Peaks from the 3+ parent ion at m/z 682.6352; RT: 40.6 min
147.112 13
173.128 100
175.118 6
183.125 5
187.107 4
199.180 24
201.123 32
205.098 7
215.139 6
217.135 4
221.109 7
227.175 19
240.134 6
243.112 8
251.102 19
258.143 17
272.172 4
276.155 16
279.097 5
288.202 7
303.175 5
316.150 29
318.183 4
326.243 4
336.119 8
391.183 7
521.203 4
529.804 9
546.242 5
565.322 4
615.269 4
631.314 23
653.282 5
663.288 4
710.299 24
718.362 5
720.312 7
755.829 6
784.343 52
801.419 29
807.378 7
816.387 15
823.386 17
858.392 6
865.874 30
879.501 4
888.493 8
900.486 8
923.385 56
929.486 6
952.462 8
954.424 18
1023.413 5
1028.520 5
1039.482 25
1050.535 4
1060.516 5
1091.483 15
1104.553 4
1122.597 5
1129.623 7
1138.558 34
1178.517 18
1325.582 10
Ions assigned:
  147.112 y1 +K
  276.155 y2 +E
  391.183 y3 +D
  653.282 y5 +FD
  710.299 y6 +G
  823.386 y7 +L
  954.424 y8 +M
  1091.483 y9 +H
  546.242 y9^2
  1178.517 y10 +S
  1325.582 y11 +F
  663.288 y11^2
  720.312 y12^2 +N
  755.829 y13^2 +A
  784.343 y14^2 +G
  865.874 y15^2 +Y
  923.385 y16^2 +D
  201.123 b2 +SL
  316.150 b3 +D
  258.143 y2-18
  173.128 a2
  205.098 int(GF)
  251.102 int(DY-28)
  279.097 int(DY)
  318.183 int(LGF)
  336.119 int(DYG)
Candidates:
  SLDYGANFSHMLGFDDEK: 99%
Mods: none
Precursor mass error: +0.1 ppm
Explained intensity: 60%
Bond coverage: 15 of 17
Another precursor seems to contribute: LIVSSFEDLVDK (2+), giving b2 227.175, b3 326.243, y6 718.362, y8 952.462, y10 1138.558

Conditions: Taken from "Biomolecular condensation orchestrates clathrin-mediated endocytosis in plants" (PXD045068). This one is from Arabidopsis thaliana. Sample conditions: strain: PSB-D; material: cell suspension culture. The sample was digested using trypsin. The instrument in this experiment was Q Exactive.